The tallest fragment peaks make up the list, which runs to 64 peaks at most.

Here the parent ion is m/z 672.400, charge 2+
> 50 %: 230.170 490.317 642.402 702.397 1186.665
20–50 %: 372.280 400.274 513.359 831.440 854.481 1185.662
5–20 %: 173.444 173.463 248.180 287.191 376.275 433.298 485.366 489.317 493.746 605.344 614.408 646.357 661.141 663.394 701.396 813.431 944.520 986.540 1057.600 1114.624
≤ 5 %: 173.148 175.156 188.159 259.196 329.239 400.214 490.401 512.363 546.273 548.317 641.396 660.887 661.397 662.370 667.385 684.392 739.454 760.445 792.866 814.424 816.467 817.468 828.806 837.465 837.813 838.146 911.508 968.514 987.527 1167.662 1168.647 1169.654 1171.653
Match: (ac)-K(tmt)LEPDNK(tmt)
How sure: 0.75
Precursor neutral mass: 1342.785 Da
Fragment ions: 230.170 (tag ion), 372.280 (a1), 376.275 (y1), 400.274 (b1), 485.366 (a2), 490.317 (y2), 513.359 (b2), 605.344 (y3), 614.408 (a3), 642.402 (b3), 663.394 (parent-H2O++), 684.392 (y4-H2O), 702.397 (y4), 739.454 (b4), 813.431 (y5-H2O), 831.440 (y5), 854.481 (b5), 944.520 (y6), 968.514 (b6)

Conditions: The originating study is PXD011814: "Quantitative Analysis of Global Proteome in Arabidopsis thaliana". Source organism: Arabidopsis thaliana. Proteins were digested with trypsin. The instrument in this experiment was Q Exactive; ions were fragmented by HCD.